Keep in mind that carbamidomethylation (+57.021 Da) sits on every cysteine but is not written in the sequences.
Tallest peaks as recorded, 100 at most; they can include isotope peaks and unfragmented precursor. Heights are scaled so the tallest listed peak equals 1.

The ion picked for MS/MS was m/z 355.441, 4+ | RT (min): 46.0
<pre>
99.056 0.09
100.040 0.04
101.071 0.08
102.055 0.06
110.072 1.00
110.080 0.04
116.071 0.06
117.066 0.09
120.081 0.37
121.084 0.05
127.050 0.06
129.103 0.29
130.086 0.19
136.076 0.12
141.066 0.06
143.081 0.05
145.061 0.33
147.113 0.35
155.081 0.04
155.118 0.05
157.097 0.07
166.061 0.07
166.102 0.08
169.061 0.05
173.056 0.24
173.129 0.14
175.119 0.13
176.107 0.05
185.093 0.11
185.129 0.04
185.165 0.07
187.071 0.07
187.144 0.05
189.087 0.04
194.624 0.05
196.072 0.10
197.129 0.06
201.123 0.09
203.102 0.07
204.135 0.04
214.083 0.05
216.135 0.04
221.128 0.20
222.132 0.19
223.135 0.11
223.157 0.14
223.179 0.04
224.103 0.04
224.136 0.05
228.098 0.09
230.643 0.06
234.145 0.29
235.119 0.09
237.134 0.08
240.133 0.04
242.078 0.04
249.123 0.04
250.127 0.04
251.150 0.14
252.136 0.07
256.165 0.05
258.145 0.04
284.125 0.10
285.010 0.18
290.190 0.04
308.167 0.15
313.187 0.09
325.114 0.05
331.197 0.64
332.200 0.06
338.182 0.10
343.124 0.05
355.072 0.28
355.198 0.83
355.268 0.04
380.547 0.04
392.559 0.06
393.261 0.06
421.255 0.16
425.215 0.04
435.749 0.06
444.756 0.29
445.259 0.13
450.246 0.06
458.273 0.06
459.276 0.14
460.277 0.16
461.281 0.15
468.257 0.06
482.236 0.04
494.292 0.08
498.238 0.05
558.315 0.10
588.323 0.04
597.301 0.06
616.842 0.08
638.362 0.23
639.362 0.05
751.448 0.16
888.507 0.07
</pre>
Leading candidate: AN[Deamidated]GSTVHIGIHPSK
Confidence: 0.98
Formula: C61H99N19O20; Calculated monoisotopic mass: 1417.7314 Da; Backbone bonds with an ion: 10 of 13; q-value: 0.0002; Taxon: Caenorhabditis elegans; Residues whose order the peaks leave open: A1-N2, S4-T5, G9-I10
Peak identities:
| m/z | ion |
|---|---|
| 110.072 | Imm-H |
| 117.066 | int GS-CO |
| 127.050 | int GS-H2O |
| 129.103 | y_1-H2O |
| 130.086 | y_1-NH3 |
| 145.061 | int GS |
| 147.113 | y_1 |
| 157.097 | y_3-H2O++ |
| 166.102 | y_3++ |
| 169.061 | b_2-H2O |
| 173.056 | int N[Deamidated]G |
| 173.129 | int TV-CO |
| 185.093 | int PS |
| 187.071 | b_2 |
| 189.087 | int ST |
| 201.123 | int TV |
| 216.135 | y_2-H2O |
| 234.145 | y_2 |
| 235.119 | int HP |
| 237.134 | int VH |
| 251.150 | y_7+++ |
| 313.187 | y_3-H2O |
| 331.197 | y_3 |
| 332.200 | y_3 M+1 |
| 338.182 | int TVH |
| 392.559 | y_11+++ |
| 421.255 | int HIGI |
| 425.215 | int STVH |
| 435.749 | y_8-H2O++ |
| 444.756 | y_8++ |
| 445.259 | y_8++ M+1 |
| 450.246 | y_4-H2O |
| 468.257 | y_4 |
| 494.292 | y_9++ |
| 616.842 | y_12++ |
| 638.362 | y_6 |
| 639.362 | y_6 M+1 |
| 751.448 | y_7 |
| 888.507 | y_8 |

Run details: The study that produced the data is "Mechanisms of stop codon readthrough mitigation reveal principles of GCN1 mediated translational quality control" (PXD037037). The study's record names Caenorhabditis elegans and Homo sapiens. The sample was digested using trypsin. Mass spectrometer Q Exactive HF, fragmentation HCD.